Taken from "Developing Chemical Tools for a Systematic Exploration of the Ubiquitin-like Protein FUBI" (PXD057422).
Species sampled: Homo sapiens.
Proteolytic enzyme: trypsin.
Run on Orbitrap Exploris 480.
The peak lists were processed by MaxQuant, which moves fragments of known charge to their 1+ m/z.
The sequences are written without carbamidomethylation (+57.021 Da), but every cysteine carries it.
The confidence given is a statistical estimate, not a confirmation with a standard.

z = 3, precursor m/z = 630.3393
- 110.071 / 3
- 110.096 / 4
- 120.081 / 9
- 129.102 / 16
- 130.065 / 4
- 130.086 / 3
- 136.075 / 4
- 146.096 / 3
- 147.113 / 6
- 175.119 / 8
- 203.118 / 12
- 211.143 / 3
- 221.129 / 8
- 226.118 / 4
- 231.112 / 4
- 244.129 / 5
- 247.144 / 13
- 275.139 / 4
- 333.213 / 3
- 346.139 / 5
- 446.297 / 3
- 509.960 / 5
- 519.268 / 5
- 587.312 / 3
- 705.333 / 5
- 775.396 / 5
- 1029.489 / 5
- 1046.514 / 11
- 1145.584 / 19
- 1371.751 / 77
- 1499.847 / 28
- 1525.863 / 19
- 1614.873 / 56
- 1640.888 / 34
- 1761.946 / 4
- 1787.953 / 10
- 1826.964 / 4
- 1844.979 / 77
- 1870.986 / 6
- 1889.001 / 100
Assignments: imm F = 120.08; y1 = 175.12; DK internal = 244.13; a2 = 247.14; b2 = 275.14; y4 = 519.27; y6 = 705.33; y9-NH3 = 1029.49; y9 = 1046.51; y10 = 1145.58; y12 = 1371.75; y13 = 1499.85; y14 = 1614.87; y15 = 1761.95; parent = 1889.00
Rank 1: [+26.0157]-TFDKILVANRGEIACR, low, 60%
Observed mass: 1887.996 Da